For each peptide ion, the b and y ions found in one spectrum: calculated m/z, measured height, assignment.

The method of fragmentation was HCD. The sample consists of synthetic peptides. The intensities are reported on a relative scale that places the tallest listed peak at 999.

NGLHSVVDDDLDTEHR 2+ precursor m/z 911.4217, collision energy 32
172.072: 145 b_2
175.119: 201 y_1
285.156: 171 b_3
312.178: 366 y_2
422.215: 388 b_4
509.247: 145 b_5
542.268: 531 y_4
608.315: 226 b_6
707.383: 130 b_7
769.348: 490 y_13^2
770.379: 292 y_6
885.406: 254 y_7
1000.433: 299 y_8
1115.460: 447 y_9
1214.528: 711 y_10
1313.597: 366 y_11
1400.629: 999 y_12
1537.688: 174 y_13

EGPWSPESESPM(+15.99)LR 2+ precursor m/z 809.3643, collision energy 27
187.071: 16 b_2
470.203: 32 b_4
531.250: 77 y_9^2
532.291: 60 y_4
557.235: 120 b_5
574.766: 54 y_10^2
619.323: 60 y_5
716.332: 200 y_12^2
744.843: 33 y_13^2
748.366: 36 y_6
835.398: 82 y_7
964.440: 31 y_8
1061.493: 999 y_9
1148.525: 258 y_10
1334.604: 28 y_11

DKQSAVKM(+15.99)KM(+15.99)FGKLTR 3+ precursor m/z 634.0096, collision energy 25
175.119: 165 y_1
244.129: 329 b_2
372.188: 281 b_3
516.779: 182 b_9^2
572.304: 158 y_9^2
629.325: 215 b_6
636.352: 185 y_10^2
685.886: 301 y_11^2
721.405: 243 y_12^2
764.921: 999 y_13^2
828.950: 978 y_14^2

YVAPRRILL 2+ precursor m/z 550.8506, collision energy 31
132.102: 67 y_1
245.186: 93 y_2
263.139: 999 b_2
334.176: 187 b_3
372.219: 435 b_6^2
384.266: 242 y_6^2
419.785: 212 y_7^2
428.761: 178 b_7^2
469.319: 154 y_8^2
485.303: 426 b_8^2
514.371: 73 y_4
587.330: 52 b_5
767.525: 112 y_6
838.562: 146 y_7

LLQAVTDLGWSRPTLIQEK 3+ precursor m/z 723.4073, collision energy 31
147.113: 241 y_1
227.175: 458 b_2
259.153: 17 y_4^2
276.155: 231 y_2
355.234: 392 b_3
404.214: 223 y_3
426.271: 188 b_4
492.795: 25 y_8^2
517.298: 144 y_4
525.340: 50 b_5
536.311: 67 y_9^2
629.351: 110 y_10^2
630.382: 43 y_5
657.862: 385 y_11^2
714.404: 669 y_12^2
719.396: 10 b_13^2
741.414: 25 b_7
769.920: 11 b_14^2
771.917: 396 y_13^2
822.441: 999 y_14^2
828.483: 177 y_7
871.975: 649 y_15^2
907.494: 971 y_16^2
911.520: 79 b_9
971.523: 386 y_17^2
984.584: 42 y_8
1011.555: 12 b_18^2
1028.065: 51 y_18^2
1071.616: 120 y_9
1257.695: 60 y_10
1314.716: 184 y_11
1340.732: 34 b_12
1427.801: 57 y_12
1538.833: 58 b_14
1542.828: 40 y_13
1643.875: 46 y_14
1742.944: 10 y_15
1813.981: 10 y_16

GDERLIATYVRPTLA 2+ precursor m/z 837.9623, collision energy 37
173.056: 29 b_2
203.139: 32 y_2
302.098: 24 b_3
304.187: 7 y_3
401.239: 68 y_4
428.730: 5 b_8^2
458.199: 73 b_4
496.282: 5 y_9^2
557.341: 26 y_5
571.283: 16 b_5
637.846: 85 b_11^2
656.409: 28 y_6
684.367: 28 b_6
687.417: 136 y_12^2
736.896: 9 b_13^2
751.938: 999 y_13^2
755.405: 16 b_7
793.438: 10 b_14^2
819.472: 53 y_7
856.452: 38 b_8
920.520: 92 y_8
991.557: 207 y_9
1019.516: 56 b_9
1104.641: 115 y_10
1118.584: 25 b_10
1217.725: 104 y_11

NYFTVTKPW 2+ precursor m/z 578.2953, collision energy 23
205.097: 298 y_1
278.114: 493 b_2
302.150: 234 y_2
425.182: 333 b_3
430.245: 66 y_3
439.742: 41 y_7^2
521.274: 57 y_8^2
526.230: 70 b_4
531.293: 224 y_4
625.298: 39 b_5
630.361: 237 y_5
726.346: 54 b_6
731.409: 664 y_6
854.441: 29 b_7
878.477: 999 y_7
1041.540: 100 y_8

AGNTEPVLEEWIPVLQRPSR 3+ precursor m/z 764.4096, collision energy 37
129.066: 45 b_2
175.119: 82 y_1
243.109: 81 b_3
344.156: 54 b_4
359.204: 82 y_3
473.199: 20 b_5
476.788: 95 y_8^2
515.305: 21 y_4
533.330: 50 y_9^2
626.370: 135 y_10^2
690.891: 132 y_11^2
755.412: 167 y_12^2
811.954: 204 y_13^2
855.516: 13 y_7
861.489: 83 y_14^2
910.015: 999 y_15^2
952.569: 197 y_8
974.536: 64 y_16^2
1025.060: 43 y_17^2
1065.653: 33 y_9
1251.732: 42 y_10
1380.775: 18 y_11

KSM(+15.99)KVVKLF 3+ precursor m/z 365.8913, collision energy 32
166.086: 999 y_1
216.134: 52 b_2
279.170: 426 y_2
295.670: 21 b_5^2
303.205: 47 y_5^2
345.204: 84 b_6^2
363.170: 298 b_3
367.252: 144 y_6^2
407.265: 672 y_3
409.252: 65 b_7^2
440.770: 63 y_7^2
484.286: 197 y_8^2
491.265: 152 b_4
506.334: 757 y_4
590.333: 78 b_5
605.402: 240 y_5
689.401: 91 b_6
733.497: 198 y_6

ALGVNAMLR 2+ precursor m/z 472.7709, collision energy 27
175.119: 189 y_1
185.128: 350 b_2
242.150: 246 b_3
288.203: 75 y_2
341.218: 50 b_4
419.243: 87 y_3
437.252: 69 y_8^2
490.281: 91 y_4
604.324: 508 y_5
703.392: 130 y_6
760.413: 999 y_7
873.497: 21 y_8

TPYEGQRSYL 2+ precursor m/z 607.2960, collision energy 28
132.102: 37 y_1
199.108: 196 b_2
295.165: 38 y_2
362.171: 108 b_3
382.197: 8 y_3
416.701: 23 b_7^2
460.217: 53 b_8^2
491.214: 175 b_4
508.246: 111 y_8^2
538.298: 56 y_4
541.749: 145 b_9^2
556.772: 999 y_9^2
666.357: 57 y_5
676.294: 9 b_6
723.378: 588 y_6
832.395: 21 b_7
852.421: 569 y_7
919.427: 41 b_8
1015.484: 674 y_8
1082.490: 27 b_9
1112.537: 85 y_9

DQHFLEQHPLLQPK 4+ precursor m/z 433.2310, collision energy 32
122.586: 14 y_2^2
147.113: 246 y_1
191.079: 5 b_3^2
244.093: 32 b_2
244.166: 999 y_2
348.226: 419 y_6^2
372.224: 86 y_3
381.152: 340 b_3
416.756: 198 y_7^2
480.785: 33 y_8^2
485.308: 212 y_4
496.277: 65 y_12^3
518.236: 52 b_8^2
528.220: 158 b_4
545.306: 130 y_9^2
566.762: 17 b_9^2
598.392: 179 y_5
601.848: 74 y_10^2
641.304: 78 b_5
675.382: 57 y_11^2
679.846: 7 b_11^2
695.445: 694 y_6
770.347: 35 b_6
832.504: 48 y_7
898.405: 26 b_7
960.562: 8 y_8
1035.464: 11 b_8
1089.605: 7 y_9